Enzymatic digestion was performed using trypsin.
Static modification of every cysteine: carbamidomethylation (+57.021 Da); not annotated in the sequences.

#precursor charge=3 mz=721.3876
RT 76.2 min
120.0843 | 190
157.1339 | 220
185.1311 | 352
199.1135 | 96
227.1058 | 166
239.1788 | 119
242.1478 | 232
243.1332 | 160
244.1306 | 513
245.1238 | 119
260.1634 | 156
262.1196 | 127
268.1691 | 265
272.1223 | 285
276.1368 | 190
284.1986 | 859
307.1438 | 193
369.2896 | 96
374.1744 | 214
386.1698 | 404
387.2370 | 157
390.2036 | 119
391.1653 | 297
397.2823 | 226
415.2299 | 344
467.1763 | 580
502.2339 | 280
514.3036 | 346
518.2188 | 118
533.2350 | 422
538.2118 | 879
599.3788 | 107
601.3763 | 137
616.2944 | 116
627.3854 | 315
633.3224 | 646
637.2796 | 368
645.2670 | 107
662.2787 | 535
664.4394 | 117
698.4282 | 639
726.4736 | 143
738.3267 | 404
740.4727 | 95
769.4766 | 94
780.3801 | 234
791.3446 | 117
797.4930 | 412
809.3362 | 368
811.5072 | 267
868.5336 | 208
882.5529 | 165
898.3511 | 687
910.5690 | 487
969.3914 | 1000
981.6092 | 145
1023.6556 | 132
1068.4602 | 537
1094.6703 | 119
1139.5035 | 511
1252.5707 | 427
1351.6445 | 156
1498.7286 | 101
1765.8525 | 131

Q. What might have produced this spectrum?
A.
1. ALVLPVAFVLAVACTVACCK (prob. 99%)

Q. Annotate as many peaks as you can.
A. 157.1339 a2, 185.1311 b2, 242.1478 internal-AVA, 284.1986 b3, 307.1438 y2, 397.2823 b4, 467.1763 y3, 514.3036 internal-PVAFV, 538.2118 y4, 627.3854 internal-PVAFVL, 637.2796 y5, 664.4394 b7, 738.3267 y6, 811.5072 b8, 898.3511 y7, 910.5690 b9, 969.3914 y8, 1023.6556 b10, 1068.4602 y9, 1139.5035 y10, 1252.5707 y11, 1351.6445 y12, 1498.7286 y13, 1765.8525 y16

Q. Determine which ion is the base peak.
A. That's y8 at m/z 969.3914, in other words the last 8 residues (ACTVACCK), charge 1+.

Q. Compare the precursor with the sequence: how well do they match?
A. Theoretical m/z = 721.3893, thus error = -2.4 ppm.